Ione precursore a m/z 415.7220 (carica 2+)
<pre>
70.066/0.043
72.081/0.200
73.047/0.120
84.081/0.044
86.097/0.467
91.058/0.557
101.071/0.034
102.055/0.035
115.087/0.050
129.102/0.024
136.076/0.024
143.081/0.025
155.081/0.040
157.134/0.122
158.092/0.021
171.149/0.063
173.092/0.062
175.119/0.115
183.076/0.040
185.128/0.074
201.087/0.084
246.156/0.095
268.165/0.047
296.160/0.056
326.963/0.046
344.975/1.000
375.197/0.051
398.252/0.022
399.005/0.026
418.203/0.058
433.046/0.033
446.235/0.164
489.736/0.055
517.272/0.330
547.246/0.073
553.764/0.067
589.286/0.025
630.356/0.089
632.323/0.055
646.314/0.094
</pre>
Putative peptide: EAIAAEAR
Match confidence: 99%
Elemental formula: C34H59N11O13
Mass error: +0.1 ppm
Bond coverage: 6 of 7
Precursor neutral mass: 829.429 Da
Order taken from the database: E1-A2
Fragment annotation: {"immonium L/I": 86.097, "a1": 102.055, "y1-NH3": 158.092, "a2": 173.092, "y1": 175.119, "b2-H2O": 183.076, "b2": 201.087, "y2": 246.156, "b3-H2O": 296.160, "y3": 375.197, "y4": 446.235, "y5": 517.272, "y6": 630.356}

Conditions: Species sampled: Pseudomonas aeruginosa BWHPSA046. Conditions of this sample: strain: PAO1; material: total cell lysate; extract: streptavidin enrichment of desthiobiotin-clicked proteins. Digestion enzyme: trypsin. Tandem mass spectra were obtained on Q Exactive Plus. Multiply charged fragments may be listed at their singly charged m/z, since the data were charge-deconvoluted.